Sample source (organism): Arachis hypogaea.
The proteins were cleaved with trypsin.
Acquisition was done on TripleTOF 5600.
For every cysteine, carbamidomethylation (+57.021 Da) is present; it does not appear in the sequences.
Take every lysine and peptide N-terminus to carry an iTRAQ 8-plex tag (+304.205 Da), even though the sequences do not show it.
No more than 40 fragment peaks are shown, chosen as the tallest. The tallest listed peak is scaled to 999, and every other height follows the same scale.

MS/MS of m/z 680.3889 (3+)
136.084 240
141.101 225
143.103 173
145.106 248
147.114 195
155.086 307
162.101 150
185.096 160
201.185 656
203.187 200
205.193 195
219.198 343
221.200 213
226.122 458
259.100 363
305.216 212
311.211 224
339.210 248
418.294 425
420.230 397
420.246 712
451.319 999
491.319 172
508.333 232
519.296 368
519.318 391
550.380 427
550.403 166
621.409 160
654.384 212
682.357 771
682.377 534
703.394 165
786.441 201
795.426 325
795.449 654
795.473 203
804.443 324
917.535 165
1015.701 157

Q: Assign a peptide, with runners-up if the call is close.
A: IGNNTIISDSVIGK
Estimated probability: 0.99
Other contenders: -

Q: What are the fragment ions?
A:
m/z 451.319: y1
m/z 418.294: b1
m/z 804.443: b5
m/z 508.333: y2
m/z 311.211: y3^2+
m/z 786.441: b5-18
m/z 491.319: y2-17
m/z 917.535: b6
m/z 703.394: b4
m/z 621.409: y3

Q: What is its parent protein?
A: Translation initiation factor eIF2B subunit epsilon (Ahy_A06g027457, A0A445CNQ1), residues 364 to 377; the same sequence is also encoded elsewhere (other genes: 1).